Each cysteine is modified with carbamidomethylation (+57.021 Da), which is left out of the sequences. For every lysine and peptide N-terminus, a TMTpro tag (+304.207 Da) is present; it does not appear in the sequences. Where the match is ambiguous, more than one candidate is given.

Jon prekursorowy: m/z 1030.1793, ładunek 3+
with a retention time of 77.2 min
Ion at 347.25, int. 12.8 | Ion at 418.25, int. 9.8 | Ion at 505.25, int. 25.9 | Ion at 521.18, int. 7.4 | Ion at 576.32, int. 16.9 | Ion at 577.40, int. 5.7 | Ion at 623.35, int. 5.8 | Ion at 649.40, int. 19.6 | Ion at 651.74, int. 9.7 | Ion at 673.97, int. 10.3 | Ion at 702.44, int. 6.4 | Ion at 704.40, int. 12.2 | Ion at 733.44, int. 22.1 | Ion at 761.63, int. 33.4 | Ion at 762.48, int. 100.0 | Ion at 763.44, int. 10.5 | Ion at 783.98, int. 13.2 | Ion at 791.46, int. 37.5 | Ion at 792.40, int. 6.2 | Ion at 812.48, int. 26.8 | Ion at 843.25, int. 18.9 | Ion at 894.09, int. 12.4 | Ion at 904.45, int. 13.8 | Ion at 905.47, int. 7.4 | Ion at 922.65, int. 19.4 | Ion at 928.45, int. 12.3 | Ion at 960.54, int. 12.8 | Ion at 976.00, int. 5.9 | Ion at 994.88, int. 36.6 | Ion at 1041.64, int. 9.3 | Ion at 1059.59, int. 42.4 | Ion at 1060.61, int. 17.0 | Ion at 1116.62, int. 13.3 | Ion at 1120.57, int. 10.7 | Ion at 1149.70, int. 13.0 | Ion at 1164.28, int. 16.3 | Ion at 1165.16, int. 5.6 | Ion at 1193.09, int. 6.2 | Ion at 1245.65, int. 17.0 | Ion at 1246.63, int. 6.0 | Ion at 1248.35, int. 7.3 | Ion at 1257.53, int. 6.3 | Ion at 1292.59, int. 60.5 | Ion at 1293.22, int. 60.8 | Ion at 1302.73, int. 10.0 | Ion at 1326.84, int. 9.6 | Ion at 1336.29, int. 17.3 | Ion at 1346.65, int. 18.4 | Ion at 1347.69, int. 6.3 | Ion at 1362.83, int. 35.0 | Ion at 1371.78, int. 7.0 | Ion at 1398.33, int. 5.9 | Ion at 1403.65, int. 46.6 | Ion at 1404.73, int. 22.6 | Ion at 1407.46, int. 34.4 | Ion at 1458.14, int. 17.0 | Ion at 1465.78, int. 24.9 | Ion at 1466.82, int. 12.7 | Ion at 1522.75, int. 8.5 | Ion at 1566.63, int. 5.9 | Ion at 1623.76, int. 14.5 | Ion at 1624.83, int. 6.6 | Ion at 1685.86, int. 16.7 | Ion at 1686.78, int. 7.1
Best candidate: AAAMLPTVGEGYGYGPESELSQASAATR
Match confidence: 99%
Calculated monoisotopic mass: 3087.5144 Da | Precursor error: +0.6 ppm | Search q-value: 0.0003 | From protein: RNA-binding protein 4B (RBM4B, Q9BQ04) | Location: 309-336 | Precursor neutral mass: 3087.516 Da
Explained peaks:
  347.25 y3+
  418.25 y4+
  505.25 y5+
  576.32 y6+
  704.40 y7+
  791.46 y8+
  904.45 y9+
  1120.57 y11+
  1346.65 y13+
  673.97 y13++
  1403.65 y14+
  702.44 y14++
  1566.63 y15+
  783.98 y15++
  1623.76 y16+
  812.48 y16++
  894.09 y17++
  922.65 y18++
  1164.28 y23++
  649.40 b4+
  762.48 b5+
  960.54 b7+
  1059.59 b8+
  1116.62 b9+
  1245.65 b10+
  623.35 b10++
  1302.73 b11+
  1465.78 b12+
  733.44 b12++
  1522.75 b13+
  1685.86 b14+
  843.25 b14++
  1149.70 b20++
  1193.09 b21++
  1292.59 b23++
  1336.29 b24++
  1371.78 b25++
  1407.46 b26++
  1458.14 b27++
  1041.64 b8-H2O+
  976.00 b17-H2O++
  1248.35 b22-H2O++
  1362.83 b25-H2O++
  1398.33 b26-H2O++
  577.40 y6+ M+1
  763.44 b5+ M+1
  792.40 y8+ M+1
  905.47 y9+ M+1
  1060.61 b8+ M+1
  1246.63 b10+ M+1
  1347.69 y13+ M+1
  1404.73 y14+ M+1
  1466.82 b12+ M+1
  1624.83 y16+ M+1
  1686.78 b14+ M+1

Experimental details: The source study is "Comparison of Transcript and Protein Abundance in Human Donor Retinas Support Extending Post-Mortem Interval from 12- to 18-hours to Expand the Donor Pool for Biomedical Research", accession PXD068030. Organism: Homo sapiens. Conditions of this sample: material: retina (macular punch inferior to fovea); mixed in multiplex: post-mortem interval 12 h and 18 h, 7 donors; fraction: high pH fraction 23% acetonitrile. Protease used: trypsin. The instrument was Orbitrap Eclipse, and the fragmentation method was CID. Fragment m/z values are accurate only to about 0.5.